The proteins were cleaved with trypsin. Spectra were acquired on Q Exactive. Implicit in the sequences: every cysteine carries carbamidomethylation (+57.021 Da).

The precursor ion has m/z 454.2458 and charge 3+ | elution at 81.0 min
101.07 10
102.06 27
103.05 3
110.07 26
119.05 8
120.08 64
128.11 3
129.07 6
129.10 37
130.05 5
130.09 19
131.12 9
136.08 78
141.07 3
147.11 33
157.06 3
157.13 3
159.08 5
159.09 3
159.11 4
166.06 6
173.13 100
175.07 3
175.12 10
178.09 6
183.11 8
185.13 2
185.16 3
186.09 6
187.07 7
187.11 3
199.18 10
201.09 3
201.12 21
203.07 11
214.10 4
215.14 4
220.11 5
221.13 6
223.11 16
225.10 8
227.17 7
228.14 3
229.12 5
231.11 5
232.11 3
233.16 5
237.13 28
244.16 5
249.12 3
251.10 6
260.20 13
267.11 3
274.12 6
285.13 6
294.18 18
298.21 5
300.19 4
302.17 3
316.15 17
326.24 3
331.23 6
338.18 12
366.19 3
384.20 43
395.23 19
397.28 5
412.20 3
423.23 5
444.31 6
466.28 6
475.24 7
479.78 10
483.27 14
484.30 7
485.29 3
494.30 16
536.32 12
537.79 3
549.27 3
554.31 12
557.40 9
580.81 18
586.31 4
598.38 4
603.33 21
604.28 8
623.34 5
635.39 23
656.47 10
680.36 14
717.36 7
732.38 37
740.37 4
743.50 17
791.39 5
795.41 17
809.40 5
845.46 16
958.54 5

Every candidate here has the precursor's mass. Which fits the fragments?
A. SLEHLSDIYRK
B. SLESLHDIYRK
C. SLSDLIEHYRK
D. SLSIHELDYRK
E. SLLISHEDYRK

C

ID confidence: near certain, 99%
Annotated peaks: 102.06 -> imm E; 110.07 -> imm H; 129.10 -> y1-H2O; 130.09 -> y1-NH3; 136.08 -> imm Y; 147.11 -> y1; 173.13 -> a2; 183.11 -> b2-H2O; 201.12 -> b2; 302.17 -> y4^2; 316.15 -> int. LSD; 423.23 -> y6^2; 466.28 -> y3; 479.78 -> y7^2; 580.81 -> y9^2; 586.31 -> y4-NH3; 603.33 -> y4; 732.38 -> y5; 845.46 -> y6; 958.54 -> y7
Looks chimeric with: VHFVAEGEVTFK/3 at m/z 454.91, with 237.13 -> b2; 294.18 -> y2; 384.20 -> b3; 395.23 -> y3; 483.27 -> b4; 494.30 -> y4; 554.31 -> b5; 623.34 -> y5; 680.36 -> y6; 740.37 -> b7; 809.40 -> y7